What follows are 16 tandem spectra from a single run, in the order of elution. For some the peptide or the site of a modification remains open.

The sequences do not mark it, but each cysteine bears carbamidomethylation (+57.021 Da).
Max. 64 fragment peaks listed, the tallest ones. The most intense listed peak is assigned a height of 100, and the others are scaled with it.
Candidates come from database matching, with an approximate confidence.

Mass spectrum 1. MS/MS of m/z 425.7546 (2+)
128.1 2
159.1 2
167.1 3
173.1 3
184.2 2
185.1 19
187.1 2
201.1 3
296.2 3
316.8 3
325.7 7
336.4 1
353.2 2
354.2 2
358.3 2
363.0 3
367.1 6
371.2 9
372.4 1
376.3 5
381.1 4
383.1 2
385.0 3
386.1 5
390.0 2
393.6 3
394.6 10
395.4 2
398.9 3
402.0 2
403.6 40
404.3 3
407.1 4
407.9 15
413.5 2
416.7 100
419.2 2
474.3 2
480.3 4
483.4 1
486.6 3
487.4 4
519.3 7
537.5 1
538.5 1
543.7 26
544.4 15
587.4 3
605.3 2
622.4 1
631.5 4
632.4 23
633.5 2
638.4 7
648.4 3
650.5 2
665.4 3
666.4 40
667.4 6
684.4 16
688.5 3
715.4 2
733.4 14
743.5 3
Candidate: VTLR(+10.01)GER(+10.01) (confidence 98%)
Molecular formula: C22[13C]12H63N5[15N]8O11; Theoretical neutral mass: 849.4935 Da; Error: +1.3 ppm; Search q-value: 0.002; Measured neutral mass: 849.495 Da
Identified fragments: 167.1 (y1-H2O); 173.1 (a2); 185.1 (y1); 201.1 (b2); 371.2 (y3); 372.4 (y3 isotope); 416.7 (prec-H2O²⁺); 480.3 (b4); 632.4 (y5-H2O); 633.5 (y5-H2O isotope); 648.4 (b6-H2O); 666.4 (b6); 667.4 (b6 isotope); 733.4 (y6-H2O)

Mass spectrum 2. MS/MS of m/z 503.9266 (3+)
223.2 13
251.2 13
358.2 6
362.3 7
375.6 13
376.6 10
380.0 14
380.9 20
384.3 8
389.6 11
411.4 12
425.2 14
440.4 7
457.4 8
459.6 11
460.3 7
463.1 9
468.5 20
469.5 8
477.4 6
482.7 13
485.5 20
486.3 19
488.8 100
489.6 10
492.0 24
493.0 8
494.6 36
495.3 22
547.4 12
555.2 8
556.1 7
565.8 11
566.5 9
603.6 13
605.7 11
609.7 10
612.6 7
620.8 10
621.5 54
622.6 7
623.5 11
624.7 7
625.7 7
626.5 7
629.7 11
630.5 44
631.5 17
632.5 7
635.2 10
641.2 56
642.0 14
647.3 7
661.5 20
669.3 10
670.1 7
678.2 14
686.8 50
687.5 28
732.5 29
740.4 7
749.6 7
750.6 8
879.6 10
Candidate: HIEDK(+8.01)FANYAASK(+8.01) (confidence 99%)
Molecular formula: C55[13C]12H100N14[15N]4O21; Theoretical neutral mass: 1508.7594 Da; Error: -1.0 ppm; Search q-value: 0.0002; Measured neutral mass: 1508.758 Da
Identified fragments: 223.2 (a2); 251.2 (b2); 362.3 (b3-H2O); 380.9 (b6-H2O²⁺); 384.3 (y4); 425.2 (b7²⁺); 440.4 (y8²⁺); 477.4 (b4-H2O); 482.7 (b8²⁺); 495.3 (b4); 547.4 (y5); 565.8 (y10²⁺); 621.5 (y11-H2O²⁺); 630.5 (y11²⁺); 635.2 (b11²⁺); 661.5 (y6); 686.8 (y12²⁺); 732.5 (y7); 879.6 (y8)

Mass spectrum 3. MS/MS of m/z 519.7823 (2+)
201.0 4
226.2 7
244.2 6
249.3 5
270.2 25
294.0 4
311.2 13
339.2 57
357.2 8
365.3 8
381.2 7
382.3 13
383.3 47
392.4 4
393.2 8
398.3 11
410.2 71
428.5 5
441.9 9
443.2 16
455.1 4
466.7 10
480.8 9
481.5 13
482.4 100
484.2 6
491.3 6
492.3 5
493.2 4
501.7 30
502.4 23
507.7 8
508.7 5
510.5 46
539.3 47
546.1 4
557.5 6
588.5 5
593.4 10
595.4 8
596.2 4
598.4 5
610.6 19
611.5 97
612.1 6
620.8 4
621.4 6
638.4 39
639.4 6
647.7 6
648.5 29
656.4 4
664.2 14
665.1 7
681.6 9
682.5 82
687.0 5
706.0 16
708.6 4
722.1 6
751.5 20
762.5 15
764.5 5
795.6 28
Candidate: ENLAEVLDK(+8.01) (confidence 99%)
Molecular formula: C38[13C]6H75N9[15N]2O17; Theoretical neutral mass: 1037.5484 Da; Error: +1.5 ppm; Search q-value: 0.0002; Measured neutral mass: 1037.550 Da
Identified fragments: 226.2 (b2-H2O); 244.2 (b2); 270.2 (y2); 339.2 (b3-H2O); 357.2 (b3); 365.3 (y3-H2O); 383.3 (y3); 398.3 (y7²⁺); 410.2 (b4-H2O); 482.4 (y4); 510.5 (prec-H2O²⁺); 539.3 (b5-H2O); 557.5 (b5); 593.4 (y5-H2O); 611.5 (y5); 638.4 (b6-H2O); 656.4 (b6); 682.5 (y6); 751.5 (b7-H2O); 795.6 (y7)

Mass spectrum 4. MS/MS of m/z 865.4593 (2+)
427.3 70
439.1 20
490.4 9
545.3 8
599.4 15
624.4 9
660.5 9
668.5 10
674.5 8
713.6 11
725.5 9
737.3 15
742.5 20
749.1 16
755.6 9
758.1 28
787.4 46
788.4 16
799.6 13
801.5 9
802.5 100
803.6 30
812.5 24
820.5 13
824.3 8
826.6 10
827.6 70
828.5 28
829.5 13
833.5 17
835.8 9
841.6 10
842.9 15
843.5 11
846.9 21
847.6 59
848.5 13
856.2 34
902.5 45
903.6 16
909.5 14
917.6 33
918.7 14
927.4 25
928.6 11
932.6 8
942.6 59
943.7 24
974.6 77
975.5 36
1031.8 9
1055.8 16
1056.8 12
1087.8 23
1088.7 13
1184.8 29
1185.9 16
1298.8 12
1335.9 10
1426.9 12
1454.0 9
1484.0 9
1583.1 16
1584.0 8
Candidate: TILRDIDDLENQGVK selected as M+1 (confidence 99%)
Molecular formula: C73H125N21O27; Theoretical neutral mass: 1727.9054 Da; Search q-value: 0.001; Measured neutral mass: 1728.904 Da (M+1 peak)
Identified fragments: 545.3 (y5); 599.4 (b5); 674.5 (y6); 742.5 (b13²⁺); 758.1 (y13²⁺); 787.4 (y7); 788.4 (y7 isotope); 799.6 (a7); 827.6 (b7); 828.5 (b7 isotope); 856.2 (prec-H2O²⁺); 902.5 (y8); 903.6 (y8 isotope); 942.6 (b8); 943.7 (b8 isotope); 1055.8 (b9); 1056.8 (b9 isotope); 1184.8 (b10); 1185.9 (b10 isotope); 1298.8 (b11); 1426.9 (b12); 1484.0 (b13)

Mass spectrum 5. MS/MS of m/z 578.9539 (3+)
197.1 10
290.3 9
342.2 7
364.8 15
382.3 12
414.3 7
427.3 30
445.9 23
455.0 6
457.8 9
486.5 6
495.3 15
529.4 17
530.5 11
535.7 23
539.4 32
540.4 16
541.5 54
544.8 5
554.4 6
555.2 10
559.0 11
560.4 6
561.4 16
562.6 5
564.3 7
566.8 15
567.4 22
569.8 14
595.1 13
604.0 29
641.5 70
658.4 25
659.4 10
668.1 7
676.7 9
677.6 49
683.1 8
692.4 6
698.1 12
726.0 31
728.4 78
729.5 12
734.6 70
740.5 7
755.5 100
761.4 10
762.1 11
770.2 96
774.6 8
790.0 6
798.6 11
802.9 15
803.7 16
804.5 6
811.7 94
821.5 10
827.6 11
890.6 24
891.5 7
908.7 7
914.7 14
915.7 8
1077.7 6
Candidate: (+26.02)-LGANFEYSVSTLHDR (confidence 85%)
Theoretical neutral mass: 1733.8373 Da; Error: +1.5 ppm; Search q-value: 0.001; Measured neutral mass: 1733.840 Da
Identified fragments: 197.1 (b2); 290.3 (y2); 364.8 (y6²⁺); 382.3 (b4); 414.3 (y7²⁺); 427.3 (y3); 455.0 (b8²⁺); 457.8 (y8²⁺); 495.3 (b9-H2O²⁺); 529.4 (b5); 539.4 (y9²⁺); 540.4 (y4); 604.0 (y10²⁺); 641.5 (y5); 658.4 (b6); 659.4 (b6 isotope); 677.6 (y11²⁺); 728.4 (y6); 729.5 (y6 isotope); 734.6 (y12²⁺); 770.2 (y13²⁺); 798.6 (y14²⁺); 821.5 (b7); 827.6 (y7); 908.7 (b8); 1077.7 (y9)

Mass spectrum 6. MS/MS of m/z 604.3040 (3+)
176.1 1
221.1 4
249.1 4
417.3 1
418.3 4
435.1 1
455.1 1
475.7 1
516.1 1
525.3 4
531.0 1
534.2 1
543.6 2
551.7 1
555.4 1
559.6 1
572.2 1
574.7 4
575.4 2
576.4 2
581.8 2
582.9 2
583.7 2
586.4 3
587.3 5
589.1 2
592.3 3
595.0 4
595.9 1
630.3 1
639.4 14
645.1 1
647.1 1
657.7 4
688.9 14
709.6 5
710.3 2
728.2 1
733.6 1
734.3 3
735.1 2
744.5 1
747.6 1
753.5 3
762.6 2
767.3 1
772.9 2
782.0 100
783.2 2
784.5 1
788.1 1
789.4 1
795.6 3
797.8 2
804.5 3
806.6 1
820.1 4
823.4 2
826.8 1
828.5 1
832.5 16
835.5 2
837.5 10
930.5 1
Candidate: FTGEVEVVDGGFRVN(+0.98)GK (confidence 25%)
Measured neutral mass: 1809.890 Da
Identified fragments: 221.1 (a2); 249.1 (b2); 525.3 (y10²⁺); 574.7 (y11²⁺); 639.4 (y12²⁺); 753.5 (y14²⁺); 782.0 (y15²⁺); 804.5 (b15²⁺); 832.5 (y16²⁺)

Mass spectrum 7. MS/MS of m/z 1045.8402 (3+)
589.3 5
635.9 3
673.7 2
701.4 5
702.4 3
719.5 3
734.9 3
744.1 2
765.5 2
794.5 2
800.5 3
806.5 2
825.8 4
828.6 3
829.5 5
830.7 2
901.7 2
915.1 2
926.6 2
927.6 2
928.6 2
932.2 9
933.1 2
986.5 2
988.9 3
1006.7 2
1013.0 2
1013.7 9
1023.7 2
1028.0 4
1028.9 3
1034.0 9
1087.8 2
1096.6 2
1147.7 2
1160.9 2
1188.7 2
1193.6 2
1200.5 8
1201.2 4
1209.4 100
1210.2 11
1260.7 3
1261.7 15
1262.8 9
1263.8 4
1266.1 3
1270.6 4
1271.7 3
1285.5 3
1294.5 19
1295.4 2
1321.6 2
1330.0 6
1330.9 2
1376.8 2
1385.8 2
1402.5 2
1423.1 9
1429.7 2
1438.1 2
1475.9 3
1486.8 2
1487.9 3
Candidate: QYGEAGLPENTINVYTN(+0.98)GHAGQSLAAYAPK (confidence 65%)
Measured neutral mass: 3134.499 Da
Identified fragments: 635.9 (y13²⁺); 719.5 (b7); 932.2 (y18²⁺); 1200.5 (y23-H2O²⁺ or y23-NH3²⁺); 1209.4 (y23²⁺); 1270.6 (y13); 1271.7 (y13 isotope); 1294.5 (y25²⁺ or b25²⁺); 1423.1 (y28²⁺)

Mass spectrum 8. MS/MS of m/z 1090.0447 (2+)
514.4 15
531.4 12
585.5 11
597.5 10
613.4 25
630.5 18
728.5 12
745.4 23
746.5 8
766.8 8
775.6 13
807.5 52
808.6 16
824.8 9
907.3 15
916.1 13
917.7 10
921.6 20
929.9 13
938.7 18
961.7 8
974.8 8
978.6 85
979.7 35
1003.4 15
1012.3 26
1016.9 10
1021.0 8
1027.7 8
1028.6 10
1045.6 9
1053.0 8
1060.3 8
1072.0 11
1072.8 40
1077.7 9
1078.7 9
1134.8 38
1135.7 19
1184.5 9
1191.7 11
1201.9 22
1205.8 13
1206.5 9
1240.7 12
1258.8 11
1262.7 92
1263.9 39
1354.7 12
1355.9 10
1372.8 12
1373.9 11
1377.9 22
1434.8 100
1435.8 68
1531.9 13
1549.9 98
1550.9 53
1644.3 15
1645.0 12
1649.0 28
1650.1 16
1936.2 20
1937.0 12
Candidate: GVFNLVN(+0.98)GDGAGVGNPLSEHPK (confidence 99%)
Molecular formula: C95H147N27O32; Theoretical neutral mass: 2178.0705 Da; Error: +2.0 ppm; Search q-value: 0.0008; Measured neutral mass: 2178.075 Da
Identified fragments: 514.4 (b5-NH3); 531.4 (b5); 597.5 (y5); 613.4 (b6-NH3); 630.5 (b6); 728.5 (b7-NH3); 745.4 (b7); 746.5 (b7 isotope); 775.6 (y16²⁺); 807.5 (y7); 808.6 (y7 isotope); 917.7 (b9); 921.6 (y8); 938.7 (y19²⁺); 961.7 (y9-NH3); 974.8 (b10); 978.6 (y9); 979.7 (y9 isotope); 1012.3 (y20²⁺); 1027.7 (b11-H2O); 1028.6 (b11-NH3); 1045.6 (b11); 1077.7 (y10); 1134.8 (y11); 1135.7 (y11 isotope); 1201.9 (b13); 1205.8 (y12); 1240.7 (b14-H2O); 1258.8 (b14); 1262.7 (y13); 1263.9 (y13 isotope); 1354.7 (b15-H2O); 1355.9 (b15-H2O isotope); 1372.8 (b15); 1373.9 (b15 isotope); 1377.9 (y14); 1434.8 (y15); 1435.8 (y15 isotope); 1531.9 (y16-H2O); 1549.9 (y16); 1550.9 (y16 isotope); 1649.0 (y17); 1650.1 (y17 isotope); 1936.2 (b20); 1937.0 (b20 isotope)

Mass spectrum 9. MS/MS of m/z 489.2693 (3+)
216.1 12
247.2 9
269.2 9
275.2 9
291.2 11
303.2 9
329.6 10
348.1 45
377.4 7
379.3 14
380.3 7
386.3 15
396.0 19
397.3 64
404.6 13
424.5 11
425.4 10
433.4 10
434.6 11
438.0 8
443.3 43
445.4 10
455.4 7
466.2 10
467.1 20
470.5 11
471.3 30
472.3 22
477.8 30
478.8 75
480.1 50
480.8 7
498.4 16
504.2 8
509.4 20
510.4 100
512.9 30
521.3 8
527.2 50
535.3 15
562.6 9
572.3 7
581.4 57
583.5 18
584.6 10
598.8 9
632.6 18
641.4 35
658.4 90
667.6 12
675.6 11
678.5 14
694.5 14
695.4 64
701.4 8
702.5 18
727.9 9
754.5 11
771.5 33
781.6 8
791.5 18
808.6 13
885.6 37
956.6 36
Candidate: LAVNEMLNAIQNK(+8.01) (confidence 99%)
Molecular formula: C56[13C]6H108N16[15N]2O20S; Theoretical neutral mass: 1464.7850 Da; Error: +0.7 ppm; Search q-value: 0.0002; Measured neutral mass: 1464.786 Da
Identified fragments: 269.2 (y2); 291.2 (y5²⁺); 329.6 (b6²⁺); 348.1 (y6²⁺); 377.4 (b7-H2O²⁺); 379.3 (y3-H2O); 386.3 (b7²⁺); 397.3 (y3); 443.3 (b8²⁺); 470.5 (y8²⁺); 478.8 (b9²⁺); 510.4 (y4); 535.3 (b10²⁺ or y9²⁺); 581.4 (y5); 641.4 (y11²⁺); 658.4 (b6); 695.4 (y6); 771.5 (b7); 791.5 (y7-NH3); 808.6 (y7); 885.6 (b8); 956.6 (b9)

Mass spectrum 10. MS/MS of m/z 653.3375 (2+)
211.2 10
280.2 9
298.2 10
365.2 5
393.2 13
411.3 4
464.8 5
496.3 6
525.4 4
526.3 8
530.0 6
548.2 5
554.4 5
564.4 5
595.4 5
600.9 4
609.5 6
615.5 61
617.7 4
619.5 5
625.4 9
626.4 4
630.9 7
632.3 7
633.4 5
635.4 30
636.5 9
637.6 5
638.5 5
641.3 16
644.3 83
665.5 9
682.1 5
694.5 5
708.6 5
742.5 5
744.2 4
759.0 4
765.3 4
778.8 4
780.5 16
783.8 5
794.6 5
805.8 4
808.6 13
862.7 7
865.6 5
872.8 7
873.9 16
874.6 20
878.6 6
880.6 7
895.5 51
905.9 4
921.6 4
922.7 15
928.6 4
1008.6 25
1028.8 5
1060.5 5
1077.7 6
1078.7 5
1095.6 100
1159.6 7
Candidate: (+26.02)-ALSLDDTNGFVK (confidence 65%)
Measured neutral mass: 1304.660 Da
Identified fragments: 211.2 (b2); 280.2 (b3-H2O); 298.2 (b3); 393.2 (y3 or b4-H2O); 411.3 (b4); 526.3 (b5); 564.4 (y5); 641.3 (b6); 644.3 (prec-H2O²⁺); 665.5 (y6); 742.5 (b7); 780.5 (y7); 895.5 (y8); 1008.6 (y9); 1060.5 (b10); 1095.6 (y10); 1159.6 (b11)

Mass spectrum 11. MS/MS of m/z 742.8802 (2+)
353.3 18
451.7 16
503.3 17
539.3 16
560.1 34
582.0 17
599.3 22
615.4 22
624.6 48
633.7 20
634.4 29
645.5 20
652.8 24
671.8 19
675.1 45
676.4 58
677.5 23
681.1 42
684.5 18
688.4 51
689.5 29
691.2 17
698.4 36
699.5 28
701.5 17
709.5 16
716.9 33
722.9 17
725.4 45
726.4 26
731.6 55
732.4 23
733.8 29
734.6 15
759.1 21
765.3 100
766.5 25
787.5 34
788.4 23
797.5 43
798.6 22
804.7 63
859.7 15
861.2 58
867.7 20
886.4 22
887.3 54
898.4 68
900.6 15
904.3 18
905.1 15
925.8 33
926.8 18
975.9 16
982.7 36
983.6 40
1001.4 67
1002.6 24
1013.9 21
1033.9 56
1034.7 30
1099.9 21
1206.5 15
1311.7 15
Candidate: (+26.02)-GGVIMDVVNAEQAR (confidence 85%)
Theoretical neutral mass: 1483.7453 Da; Error: +0.4 ppm; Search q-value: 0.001; Measured neutral mass: 1483.746 Da
Identified fragments: 353.3 (b4); 503.3 (y4); 599.3 (b6); 688.4 (y6); 689.5 (y6 isotope); 698.4 (b7); 701.5 (y13²⁺); 733.8 (prec-H2O²⁺); 787.5 (y7); 797.5 (b8); 798.6 (b8 isotope)

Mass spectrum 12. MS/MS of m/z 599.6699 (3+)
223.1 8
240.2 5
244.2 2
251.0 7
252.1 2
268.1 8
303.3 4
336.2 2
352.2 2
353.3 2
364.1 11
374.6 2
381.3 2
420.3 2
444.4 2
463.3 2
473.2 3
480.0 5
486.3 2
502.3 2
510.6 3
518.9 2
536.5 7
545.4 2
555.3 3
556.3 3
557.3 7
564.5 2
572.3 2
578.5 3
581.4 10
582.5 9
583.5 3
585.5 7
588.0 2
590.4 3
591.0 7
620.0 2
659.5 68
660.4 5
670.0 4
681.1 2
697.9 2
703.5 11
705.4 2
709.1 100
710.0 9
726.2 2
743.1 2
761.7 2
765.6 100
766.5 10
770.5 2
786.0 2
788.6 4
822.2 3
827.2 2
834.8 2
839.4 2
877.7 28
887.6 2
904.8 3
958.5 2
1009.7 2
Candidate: (+26.02)-QLLVDMIAVQDLEKR (confidence 75%)
Measured neutral mass: 1795.988 Da
Identified fragments: 240.2 (a2); 268.1 (b2); 303.3 (y2); 353.3 (a3); 364.1 (b3-NH3 or b6²⁺); 381.3 (b3); 463.3 (b4-NH3); 480.0 (y8²⁺); 536.5 (y9²⁺); 545.4 (y4); 659.5 (y11²⁺); 709.1 (y12²⁺); 765.6 (y13²⁺); 788.6 (y6); 822.2 (y14²⁺); 958.5 (y8)

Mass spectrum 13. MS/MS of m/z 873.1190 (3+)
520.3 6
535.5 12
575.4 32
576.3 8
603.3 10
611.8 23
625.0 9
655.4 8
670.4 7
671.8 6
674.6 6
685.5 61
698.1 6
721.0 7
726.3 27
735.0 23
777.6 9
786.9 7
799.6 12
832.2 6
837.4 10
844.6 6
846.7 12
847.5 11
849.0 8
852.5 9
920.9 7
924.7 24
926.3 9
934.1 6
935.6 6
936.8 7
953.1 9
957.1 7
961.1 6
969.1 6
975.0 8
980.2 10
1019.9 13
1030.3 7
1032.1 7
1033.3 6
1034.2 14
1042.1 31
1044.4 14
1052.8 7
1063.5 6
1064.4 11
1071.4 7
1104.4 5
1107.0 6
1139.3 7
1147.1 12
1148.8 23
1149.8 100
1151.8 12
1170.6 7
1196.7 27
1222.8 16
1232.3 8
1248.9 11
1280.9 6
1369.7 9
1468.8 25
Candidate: HDVNEDNIDVAFVPGAFEIPLVAK(+8.01) (confidence 90%)
Molecular formula: C113[13C]6H181N27[15N]2O37; Theoretical neutral mass: 2616.3315 Da; Error: +1.4 ppm; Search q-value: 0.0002; Measured neutral mass: 2616.335 Da
Identified fragments: 535.5 (y5); 575.4 (y11²⁺); 625.0 (y12²⁺); 685.5 (b12²⁺); 735.0 (b13²⁺); 777.6 (y7); 832.2 (y16-H2O²⁺); 924.7 (y8); 1042.1 (b19²⁺); 1052.8 (y10); 1147.1 (b21²⁺); 1149.8 (y11); 1196.7 (b22²⁺); 1248.9 (y12); 1369.7 (b12); 1468.8 (b13)

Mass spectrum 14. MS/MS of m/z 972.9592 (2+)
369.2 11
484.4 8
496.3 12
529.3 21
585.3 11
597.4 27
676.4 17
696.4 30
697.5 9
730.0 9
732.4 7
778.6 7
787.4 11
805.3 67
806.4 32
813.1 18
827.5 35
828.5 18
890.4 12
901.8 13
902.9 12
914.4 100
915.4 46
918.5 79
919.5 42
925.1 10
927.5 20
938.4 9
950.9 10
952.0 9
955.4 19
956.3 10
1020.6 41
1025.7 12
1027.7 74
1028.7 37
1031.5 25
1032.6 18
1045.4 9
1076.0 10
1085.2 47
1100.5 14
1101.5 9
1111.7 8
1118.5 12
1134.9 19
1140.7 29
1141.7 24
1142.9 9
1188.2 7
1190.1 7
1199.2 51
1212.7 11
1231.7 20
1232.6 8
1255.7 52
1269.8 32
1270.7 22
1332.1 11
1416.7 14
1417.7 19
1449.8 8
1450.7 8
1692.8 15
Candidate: (+26.02)-INDCFELLSMVTYADK (confidence 85%)
Theoretical neutral mass: 1943.9009 Da; Error: +1.5 ppm; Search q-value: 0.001; Measured neutral mass: 1943.904 Da
Identified fragments: 369.2 (b3); 496.3 (y4); 529.3 (b4); 597.4 (y5); 676.4 (b5); 696.4 (y6); 697.5 (y6 isotope); 787.4 (b6-H2O); 805.3 (b6); 806.4 (b6 isotope); 827.5 (y7); 828.5 (y7 isotope); 890.4 (a7); 914.4 (y8); 915.4 (y8 isotope); 918.5 (b7); 919.5 (b7 isotope); 1027.7 (y9); 1028.7 (y9 isotope); 1031.5 (b8); 1032.6 (b8 isotope); 1100.5 (b9-H2O); 1101.5 (b9-H2O isotope); 1118.5 (b9); 1140.7 (y10); 1141.7 (y10 isotope); 1231.7 (b10-H2O); 1269.8 (y11); 1270.7 (y11 isotope); 1416.7 (y12); 1449.8 (b12); 1450.7 (b12 isotope)

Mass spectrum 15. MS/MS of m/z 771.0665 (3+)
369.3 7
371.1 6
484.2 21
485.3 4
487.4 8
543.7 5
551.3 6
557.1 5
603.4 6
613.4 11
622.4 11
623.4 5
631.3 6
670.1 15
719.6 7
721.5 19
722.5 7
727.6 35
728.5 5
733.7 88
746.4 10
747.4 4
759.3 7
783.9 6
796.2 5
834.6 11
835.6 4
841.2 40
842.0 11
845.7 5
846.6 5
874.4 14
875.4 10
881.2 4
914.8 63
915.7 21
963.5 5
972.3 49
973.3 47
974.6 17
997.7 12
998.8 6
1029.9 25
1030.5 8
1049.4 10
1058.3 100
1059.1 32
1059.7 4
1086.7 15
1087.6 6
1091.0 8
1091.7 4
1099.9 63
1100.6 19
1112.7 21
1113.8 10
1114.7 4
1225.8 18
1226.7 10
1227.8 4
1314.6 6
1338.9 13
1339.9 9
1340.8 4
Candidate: (+26.02)-LGGDDFDQVIIDYLVAEFKK (confidence 85%)
Theoretical neutral mass: 2310.1784 Da; Error: -0.3 ppm; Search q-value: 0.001; Measured neutral mass: 2310.178 Da
Identified fragments: 369.3 (b4); 484.2 (b5); 485.3 (b5 isotope); 487.4 (b9²⁺); 551.3 (y4); 603.4 (a6); 613.4 (y10²⁺ or b6-H2O); 622.4 (y5); 623.4 (y5 isotope); 631.3 (b6); 670.1 (y11²⁺); 719.6 (y12²⁺); 721.5 (y6); 722.5 (y6 isotope); 746.4 (b7); 747.4 (b7 isotope); 796.2 (b14²⁺); 834.6 (y7); 835.6 (y7 isotope); 841.2 (y14²⁺); 845.7 (b15²⁺); 874.4 (b8); 881.2 (b16²⁺); 914.8 (y15²⁺); 972.3 (y16²⁺); 997.7 (y8); 998.8 (y8 isotope); 1029.9 (y17²⁺); 1058.3 (y18²⁺); 1086.7 (y19²⁺ or b10); 1112.7 (y9); 1113.8 (y9 isotope); 1225.8 (y10); 1226.7 (y10 isotope); 1314.6 (b12); 1338.9 (y11); 1339.9 (y11 isotope)

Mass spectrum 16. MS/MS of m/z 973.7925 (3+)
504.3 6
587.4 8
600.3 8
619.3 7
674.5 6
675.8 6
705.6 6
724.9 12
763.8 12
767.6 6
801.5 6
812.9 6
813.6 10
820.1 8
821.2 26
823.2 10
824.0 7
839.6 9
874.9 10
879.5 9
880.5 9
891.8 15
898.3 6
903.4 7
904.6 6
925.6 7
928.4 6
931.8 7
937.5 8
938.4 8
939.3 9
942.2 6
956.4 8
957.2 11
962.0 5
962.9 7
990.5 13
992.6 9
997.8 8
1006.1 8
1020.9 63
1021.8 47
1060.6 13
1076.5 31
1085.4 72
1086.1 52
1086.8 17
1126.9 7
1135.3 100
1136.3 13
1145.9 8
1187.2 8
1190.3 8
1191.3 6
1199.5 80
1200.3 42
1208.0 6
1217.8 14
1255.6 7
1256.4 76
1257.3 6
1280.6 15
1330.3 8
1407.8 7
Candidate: GFGFIEVEGENDVFVHFSAIN(+0.98)QDGYK (confidence 60%); alternatively GFGFIEVEGENDVFVHFSAINQ(+0.98)DGYK (confidence 20%)
Measured neutral mass: 2918.356 Da
Identified fragments, assuming the first: 763.8 (y13²⁺); 813.6 (y14²⁺); 879.5 (b8); 992.6 (y17²⁺); 1006.1 (b18²⁺); 1020.9 (y18²⁺); 1076.5 (y19-H2O²⁺); 1085.4 (y19²⁺); 1135.3 (y20²⁺); 1199.5 (y21²⁺); 1256.4 (y22²⁺); 1280.6 (y11)

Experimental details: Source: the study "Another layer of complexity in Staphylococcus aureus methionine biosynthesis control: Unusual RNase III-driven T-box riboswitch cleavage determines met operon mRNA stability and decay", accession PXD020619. The origin of the sample is Staphylococcus aureus subsp. aureus str. Newman. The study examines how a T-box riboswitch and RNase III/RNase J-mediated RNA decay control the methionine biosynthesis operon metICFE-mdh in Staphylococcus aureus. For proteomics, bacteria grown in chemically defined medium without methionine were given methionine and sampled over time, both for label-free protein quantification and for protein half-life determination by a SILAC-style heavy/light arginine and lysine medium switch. Protein cleavage by trypsin. Fragmentation | CID. Expect fragment mass errors of up to 0.5 m/z.